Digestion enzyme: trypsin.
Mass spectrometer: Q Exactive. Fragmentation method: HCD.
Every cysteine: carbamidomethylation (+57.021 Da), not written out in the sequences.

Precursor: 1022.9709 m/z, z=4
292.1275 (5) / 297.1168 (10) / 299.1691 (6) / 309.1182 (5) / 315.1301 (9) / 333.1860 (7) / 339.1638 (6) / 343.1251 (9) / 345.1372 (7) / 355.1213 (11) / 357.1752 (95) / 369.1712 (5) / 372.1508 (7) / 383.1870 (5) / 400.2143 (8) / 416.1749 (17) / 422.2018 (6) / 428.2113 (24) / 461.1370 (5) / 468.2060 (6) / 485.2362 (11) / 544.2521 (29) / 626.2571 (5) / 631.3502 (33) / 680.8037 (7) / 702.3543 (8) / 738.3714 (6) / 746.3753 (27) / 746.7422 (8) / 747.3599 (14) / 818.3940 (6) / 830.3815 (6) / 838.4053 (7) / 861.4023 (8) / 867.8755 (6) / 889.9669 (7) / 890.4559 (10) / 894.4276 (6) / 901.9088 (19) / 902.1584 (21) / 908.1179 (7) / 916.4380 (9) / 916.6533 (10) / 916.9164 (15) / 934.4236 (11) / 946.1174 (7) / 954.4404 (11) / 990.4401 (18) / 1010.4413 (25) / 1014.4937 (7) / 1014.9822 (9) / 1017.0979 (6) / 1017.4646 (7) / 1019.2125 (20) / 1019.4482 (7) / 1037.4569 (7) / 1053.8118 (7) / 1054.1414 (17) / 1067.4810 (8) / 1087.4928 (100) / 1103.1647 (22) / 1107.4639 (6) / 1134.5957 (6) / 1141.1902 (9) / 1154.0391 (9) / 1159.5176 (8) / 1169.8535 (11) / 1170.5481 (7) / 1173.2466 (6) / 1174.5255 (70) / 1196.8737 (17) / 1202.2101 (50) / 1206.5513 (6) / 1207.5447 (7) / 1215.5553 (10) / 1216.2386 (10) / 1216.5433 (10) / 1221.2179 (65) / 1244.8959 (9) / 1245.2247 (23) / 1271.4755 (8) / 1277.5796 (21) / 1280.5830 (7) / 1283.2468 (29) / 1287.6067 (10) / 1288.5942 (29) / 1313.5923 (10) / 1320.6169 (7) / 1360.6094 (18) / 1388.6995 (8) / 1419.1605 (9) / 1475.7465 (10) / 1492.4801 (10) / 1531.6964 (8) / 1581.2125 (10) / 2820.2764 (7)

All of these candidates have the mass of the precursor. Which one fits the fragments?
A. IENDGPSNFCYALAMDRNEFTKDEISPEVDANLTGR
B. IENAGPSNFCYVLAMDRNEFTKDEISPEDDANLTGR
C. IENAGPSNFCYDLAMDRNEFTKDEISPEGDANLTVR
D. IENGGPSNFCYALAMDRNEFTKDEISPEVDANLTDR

B fits best.

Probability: 99%
Identified fragments: 297.1168 [internal ENA-H2O]; 299.1691 [internal ANL]; 315.1301 [internal ENA]; 333.1860 [y3+]; 339.1638 [b3-H2O+]; 357.1752 [b3+]; 372.1508 [internal ENAG]; 400.2143 [a4+]; 422.2018 [y8-H2O++]; 428.2113 [b4+]; 468.2060 [b5-NH3+]; 485.2362 [b5+]; 544.2521 [y10++]; 631.3502 [y6+]; 746.3753 [y7+]; 861.4023 [y8+]; 946.1174 [y25+++]; 954.4404 [y17++]; 990.4401 [y9+]; 1053.8118 [y27+++]; 1054.1414 [y27+++ isotope]; 1067.4810 [y19-NH3++]; 1087.4928 [y10+]; 1154.0391 [y20++]; 1169.8535 [y30+++]; 1174.5255 [y11+]; 1202.2101 [y31+++]; 1221.2179 [y32+++]; 1244.8959 [y33+++]; 1245.2247 [y33+++ isotope]; 1287.6067 [y12+]; 1360.6094 [y24-NH3++]